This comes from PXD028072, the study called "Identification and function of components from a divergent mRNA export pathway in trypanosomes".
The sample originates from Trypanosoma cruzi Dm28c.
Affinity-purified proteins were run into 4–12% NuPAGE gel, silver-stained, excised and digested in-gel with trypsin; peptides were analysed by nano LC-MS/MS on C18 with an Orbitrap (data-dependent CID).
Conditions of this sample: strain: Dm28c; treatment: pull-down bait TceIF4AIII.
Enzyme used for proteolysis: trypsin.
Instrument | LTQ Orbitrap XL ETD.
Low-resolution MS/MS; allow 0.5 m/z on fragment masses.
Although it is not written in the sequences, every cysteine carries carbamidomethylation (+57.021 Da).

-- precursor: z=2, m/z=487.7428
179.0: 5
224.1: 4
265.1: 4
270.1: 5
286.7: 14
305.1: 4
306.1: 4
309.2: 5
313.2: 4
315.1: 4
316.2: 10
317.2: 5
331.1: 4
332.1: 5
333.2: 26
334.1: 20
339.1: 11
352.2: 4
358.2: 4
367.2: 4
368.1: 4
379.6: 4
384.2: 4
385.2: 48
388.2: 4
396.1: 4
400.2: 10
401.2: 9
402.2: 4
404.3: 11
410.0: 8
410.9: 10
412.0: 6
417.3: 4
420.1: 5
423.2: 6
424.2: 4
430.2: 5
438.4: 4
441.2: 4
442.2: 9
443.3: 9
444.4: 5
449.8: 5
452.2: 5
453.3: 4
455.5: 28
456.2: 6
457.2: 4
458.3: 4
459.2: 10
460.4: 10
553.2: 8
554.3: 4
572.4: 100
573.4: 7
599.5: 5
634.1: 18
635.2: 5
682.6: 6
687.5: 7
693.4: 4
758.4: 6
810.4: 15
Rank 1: ESADPASAVK (99%)
PTMs: none | Formula: C40H67N11O17 | Precursor mass error: -0.6 ppm | Bonds covered: 4 of 9 | Order not shown by the fragments: E1-S2, P5-A6, S7-K10
Marked peaks:
| m/z | ion |
|---|---|
| 270.1 | b3-H2O+ |
| 286.7 | y6++ |
| 385.2 | b4-H2O+ |
| 404.3 | y4+ |
| 553.2 | b6-H2O+ |
| 572.4 | y6+ |
| 573.4 | y6+ 13C |
| 687.5 | y7+ |
| 758.4 | y8+ |
| 810.4 | b9-H2O+ |